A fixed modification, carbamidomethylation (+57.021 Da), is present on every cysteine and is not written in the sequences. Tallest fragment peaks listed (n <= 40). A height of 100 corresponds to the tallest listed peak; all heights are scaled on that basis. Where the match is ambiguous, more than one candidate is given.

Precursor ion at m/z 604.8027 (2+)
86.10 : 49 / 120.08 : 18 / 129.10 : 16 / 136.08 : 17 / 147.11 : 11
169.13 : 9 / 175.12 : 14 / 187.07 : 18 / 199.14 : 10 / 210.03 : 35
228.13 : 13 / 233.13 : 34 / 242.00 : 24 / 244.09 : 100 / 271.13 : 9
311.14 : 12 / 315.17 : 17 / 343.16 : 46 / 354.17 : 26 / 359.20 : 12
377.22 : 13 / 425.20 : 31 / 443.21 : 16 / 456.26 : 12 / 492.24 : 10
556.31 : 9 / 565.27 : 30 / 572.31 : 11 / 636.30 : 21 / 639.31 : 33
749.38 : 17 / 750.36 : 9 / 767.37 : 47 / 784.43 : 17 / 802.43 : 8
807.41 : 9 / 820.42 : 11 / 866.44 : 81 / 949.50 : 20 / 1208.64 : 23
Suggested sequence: (fo)-SAGVVQFDTTR
How sure: 75%
Not ruled out: S(fo)AGVVQFDTTR (prob. 10%)
The peaks do not settle the modification site.
Fragment ions (best match): 120.08 is immonium F, 175.12 is y1, 187.07 is b2, 199.14 is VV internal, 228.13 is VQ internal, 244.09 is b3, 315.17 is a4, 343.16 is b4, 359.20 is y3-18, 377.22 is y3, 492.24 is y4, 639.31 is y5, 767.37 is y6, 866.44 is y7

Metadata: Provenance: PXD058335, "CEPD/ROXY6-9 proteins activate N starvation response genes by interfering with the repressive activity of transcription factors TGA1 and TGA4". organism=Arabidopsis thaliana. Experimental condition: strain: Col-0; material: root; treatment: biotin 150 µM, 1 h; extract: streptavidin pull-down of biotinylated proteins. Peptides were produced with trypsin as the protease. Instrument for these spectra: Q Exactive HF. Note that fragments of known charge are reported as if singly charged.